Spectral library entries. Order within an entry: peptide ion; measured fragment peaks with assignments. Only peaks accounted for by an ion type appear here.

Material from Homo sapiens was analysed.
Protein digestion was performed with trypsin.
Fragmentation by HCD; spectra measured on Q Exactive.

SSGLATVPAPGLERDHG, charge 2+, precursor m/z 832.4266
- 173.091 / 17 internal AT
- 197.129 / 13 internal VP
- 214.082 / 43 b3-H2O
- 232.092 / 56 b3
- 258.145 / 35 internal SGL
- 268.165 / 24 internal VPA
- 317.181 / 70 a4
- 327.166 / 34 b4-H2O
- 329.183 / 31 internal SGLA
- 345.177 / 61 b4
- 388.221 / 28 a5
- 398.201 / 46 b5-H2O
- 416.209 / 48 b5
- 440.717 / 44 y8++
- 484.225 / 24 y4
- 499.250 / 145 b6-H2O
- 517.262 / 60 b6
- 524.761 / 49 y10++
- 598.319 / 128 b7-H2O
- 668.336 / 22 internal PGLERD
- 880.427 / 106 y8
- 951.467 / 33 y9
- 1030.505 / 46 y10-H2O
- 1048.516 / 999 y10
- 1147.584 / 105 y11
- 1248.632 / 114 y12
- 1319.667 / 50 y13
Conf.: secure

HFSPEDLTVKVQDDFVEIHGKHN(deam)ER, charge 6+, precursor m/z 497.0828
- 173.128 / 531 internal TV-CO
- 175.119 / 311 y1
- 183.113 / 95 internal TV-H2O
- 201.123 / 999 internal TV
- 229.118 / 224 internal DL
- 235.110 / 123 b4++
- 251.150 / 112 internal IH
- 257.139 / 190 a2
- 285.134 / 609 b2
- 304.161 / 832 y2
- 354.156 / 194 b3-H2O
- 372.167 / 912 b3
- 419.191 / 94 y3
- 439.715 / 424 y7++
- 551.773 / 190 y9-H2O++
- 556.247 / 185 y4
- 560.778 / 391 y9++
- 598.260 / 182 b5
- 610.312 / 381 y10++
- 651.327 / 253 y16+++
- 683.845 / 289 y11++
- 684.347 / 369 y5
- 713.287 / 479 b6
- 741.363 / 575 y6
- 765.381 / 316 b20+++
- 798.876 / 122 y13++
- 878.424 / 203 y7
- 912.437 / 130 y15++
Conf.: secure

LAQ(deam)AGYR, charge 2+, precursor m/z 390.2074
- 136.076 / 254 immonium Y
- 157.108 / 37 y1-H2O
- 157.134 / 661 a2
- 158.092 / 129 y1-NH3
- 173.092 / 82 internal AQ(deam)-CO
- 175.119 / 503 y1
- 185.128 / 407 b2
- 201.086 / 92 internal AQ(deam)
- 321.154 / 64 y2-NH3
- 338.182 / 55 y2
- 378.176 / 74 y3-NH3
- 395.204 / 287 y3
- 449.214 / 48 y4-NH3
- 466.241 / 528 y4
- 595.283 / 999 y5
- 666.320 / 741 y6
Conf.: secure